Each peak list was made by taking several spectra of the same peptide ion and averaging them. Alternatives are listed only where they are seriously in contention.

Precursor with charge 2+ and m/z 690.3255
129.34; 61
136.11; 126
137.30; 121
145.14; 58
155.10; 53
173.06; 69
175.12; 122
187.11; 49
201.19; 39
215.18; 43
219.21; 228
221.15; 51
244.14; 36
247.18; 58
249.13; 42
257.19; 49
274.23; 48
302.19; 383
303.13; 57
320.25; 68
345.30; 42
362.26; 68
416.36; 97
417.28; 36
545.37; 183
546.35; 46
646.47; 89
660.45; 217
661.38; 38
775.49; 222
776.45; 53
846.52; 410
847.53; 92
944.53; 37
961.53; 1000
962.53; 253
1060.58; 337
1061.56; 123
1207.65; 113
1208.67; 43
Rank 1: ATFVDADDEAAVR (high)
PTMs: none | Molecular formula: C58H90N16O23 | Monoisotopic mass: 1378.6365 Da | Explained intensity: 80%
Labelled peaks: 175.12 y1, 274.23 y2, 345.30 y3, 416.36 y4, 545.37 y5, 660.45 y6, 775.49 y7, 846.52 y8, 961.53 y9, 1060.58 y10, 1207.65 y11, 173.06 b2, 320.25 b3, 257.19 y2-NH3, 944.53 y9-NH3, 155.10 b2-H2O, 302.19 b3-H2O, 145.14 a2, 417.28 y4 M+1, 546.35 y5 M+1, 661.38 y6 M+1, 776.45 y7 M+1, 847.53 y8 M+1, 962.53 y9 M+1, 1061.56 y10 M+1, 1208.67 y11 M+1

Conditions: The sample was sourced from Zea mays. Spectra were acquired by HCD fragmentation. Fragment tolerance: 0.5 m/z.